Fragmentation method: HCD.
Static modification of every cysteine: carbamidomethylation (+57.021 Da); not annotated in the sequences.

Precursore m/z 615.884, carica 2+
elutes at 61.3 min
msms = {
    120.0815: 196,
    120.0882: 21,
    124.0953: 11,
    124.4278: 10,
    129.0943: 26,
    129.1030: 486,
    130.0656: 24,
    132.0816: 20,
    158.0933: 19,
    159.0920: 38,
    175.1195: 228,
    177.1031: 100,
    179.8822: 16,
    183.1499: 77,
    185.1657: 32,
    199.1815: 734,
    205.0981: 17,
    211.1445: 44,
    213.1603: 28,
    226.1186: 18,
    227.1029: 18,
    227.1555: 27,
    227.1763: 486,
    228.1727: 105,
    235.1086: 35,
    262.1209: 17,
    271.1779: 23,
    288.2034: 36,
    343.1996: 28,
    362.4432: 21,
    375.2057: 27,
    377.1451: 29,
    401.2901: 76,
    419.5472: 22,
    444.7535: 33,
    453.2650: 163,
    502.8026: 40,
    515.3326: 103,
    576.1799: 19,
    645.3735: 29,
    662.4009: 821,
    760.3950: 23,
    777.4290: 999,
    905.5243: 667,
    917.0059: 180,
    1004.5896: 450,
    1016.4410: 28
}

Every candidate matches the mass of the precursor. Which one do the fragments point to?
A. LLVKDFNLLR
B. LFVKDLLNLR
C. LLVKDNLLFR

Candidate A.

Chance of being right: 0.99
Peak labels: 175.1195 (y1 +R); 288.2034 (y2 +L); 401.2901 (y3 +L); 515.3326 (y4 +N); 662.4009 (y5 +F); 777.4290 (y6 +D); 905.5243 (y7 +K); 453.2650 (y7^2); 1004.5896 (y8 +V); 502.8026 (y8^2); 227.1763 (b2 +LL); 158.0933 (y1-17); 271.1779 (y2-17); 645.3735 (y5-17); 760.3950 (y6-17); 444.7535 (y7-17^2); 199.1815 (a2); 185.1657 (internal LV-28); 213.1603 (internal LV); 228.1727 (internal VK); 262.1209 (internal FN); 343.1996 (internal VKD); 375.2057 (internal FNL); 377.1451 (internal DFN); 120.0815 (imm F)